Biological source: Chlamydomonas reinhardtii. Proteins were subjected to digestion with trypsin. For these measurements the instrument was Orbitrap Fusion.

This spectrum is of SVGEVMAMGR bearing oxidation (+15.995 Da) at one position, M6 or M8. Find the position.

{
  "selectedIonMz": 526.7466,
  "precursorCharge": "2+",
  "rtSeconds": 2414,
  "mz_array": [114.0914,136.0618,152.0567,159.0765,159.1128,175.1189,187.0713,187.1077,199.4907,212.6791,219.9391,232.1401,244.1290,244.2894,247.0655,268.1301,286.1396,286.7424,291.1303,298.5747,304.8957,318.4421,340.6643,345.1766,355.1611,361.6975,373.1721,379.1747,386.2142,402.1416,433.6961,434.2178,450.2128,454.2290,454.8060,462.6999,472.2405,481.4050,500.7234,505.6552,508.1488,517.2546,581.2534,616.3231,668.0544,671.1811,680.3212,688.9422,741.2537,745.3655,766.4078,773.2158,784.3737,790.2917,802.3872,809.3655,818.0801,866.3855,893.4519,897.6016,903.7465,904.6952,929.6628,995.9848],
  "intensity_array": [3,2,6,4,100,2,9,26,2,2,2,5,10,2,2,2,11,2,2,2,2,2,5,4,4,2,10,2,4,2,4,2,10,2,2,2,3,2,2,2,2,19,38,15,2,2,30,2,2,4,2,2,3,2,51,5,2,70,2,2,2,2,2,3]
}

The residue carrying it is M8: SVGEVMAM(ox)GR. The ion evidence from y3 at 379.1747 and y4 at 450.2128 matches a modified M8 and not a modification on M6.

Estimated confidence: high
Peak annotations: int(GE-CO) (159.0765), a2 (159.1128), y1 (175.1189), int(GE) (187.0713), b2 (187.1077), y2 (232.1401), b3 (244.1290), int(VGE-H2O) (268.1301), int(VGE) (286.1396), y5^2 (291.1303), y6^2 (340.6643), a4 (345.1766), b4-H2O (355.1611), b4 (373.1721), y3 (379.1747), y4-CH4SO (386.2142), y8^2 (433.6961), y4 (450.2128), b5-H2O (454.2290), b5 (472.2405), y5-CH4SO (517.2546), y5 (581.2534), y6-CH4SO (616.3231), y6 (680.3212), y7-CH4SO (745.3655), y8-CH4SO (802.3872), y7 (809.3655), y8 (866.3855)